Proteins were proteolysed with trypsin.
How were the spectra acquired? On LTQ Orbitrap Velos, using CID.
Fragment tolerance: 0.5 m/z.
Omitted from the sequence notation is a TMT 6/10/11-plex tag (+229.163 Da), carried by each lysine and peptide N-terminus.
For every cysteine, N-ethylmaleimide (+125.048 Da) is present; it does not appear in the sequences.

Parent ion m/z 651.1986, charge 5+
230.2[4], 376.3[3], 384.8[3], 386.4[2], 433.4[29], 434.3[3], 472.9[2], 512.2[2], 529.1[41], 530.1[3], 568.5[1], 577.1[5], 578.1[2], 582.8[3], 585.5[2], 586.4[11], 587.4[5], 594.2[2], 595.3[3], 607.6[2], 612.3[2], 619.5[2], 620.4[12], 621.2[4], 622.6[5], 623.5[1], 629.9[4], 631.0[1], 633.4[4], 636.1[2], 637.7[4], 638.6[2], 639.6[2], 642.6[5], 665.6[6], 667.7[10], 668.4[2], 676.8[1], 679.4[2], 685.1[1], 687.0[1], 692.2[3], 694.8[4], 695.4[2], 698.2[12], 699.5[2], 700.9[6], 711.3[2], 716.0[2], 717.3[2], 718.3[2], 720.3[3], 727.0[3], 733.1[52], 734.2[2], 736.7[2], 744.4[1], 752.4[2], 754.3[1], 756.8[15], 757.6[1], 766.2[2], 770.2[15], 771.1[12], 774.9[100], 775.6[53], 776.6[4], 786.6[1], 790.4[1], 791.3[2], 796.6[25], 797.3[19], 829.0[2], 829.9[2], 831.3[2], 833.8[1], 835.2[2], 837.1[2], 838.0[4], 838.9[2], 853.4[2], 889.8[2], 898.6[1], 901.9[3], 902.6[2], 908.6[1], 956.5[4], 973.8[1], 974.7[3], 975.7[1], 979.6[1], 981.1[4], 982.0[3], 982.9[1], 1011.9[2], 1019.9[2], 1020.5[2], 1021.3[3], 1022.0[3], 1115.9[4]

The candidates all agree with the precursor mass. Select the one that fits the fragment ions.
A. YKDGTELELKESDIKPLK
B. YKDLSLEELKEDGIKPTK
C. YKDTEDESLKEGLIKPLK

A, sequence YKDGTELELKESDIKPLK. How many b and y ions does each candidate match? 21 for A, 13 for B and 15 for C.

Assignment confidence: confident, 99%
What each peak is:
  733.1 b13+++
  529.1 y5++
  433.4 b3++
  796.6 y15+++
  620.4 y10+++
  698.2 b8++
  586.4 y3
  587.4 y3 M+1
  376.3 y1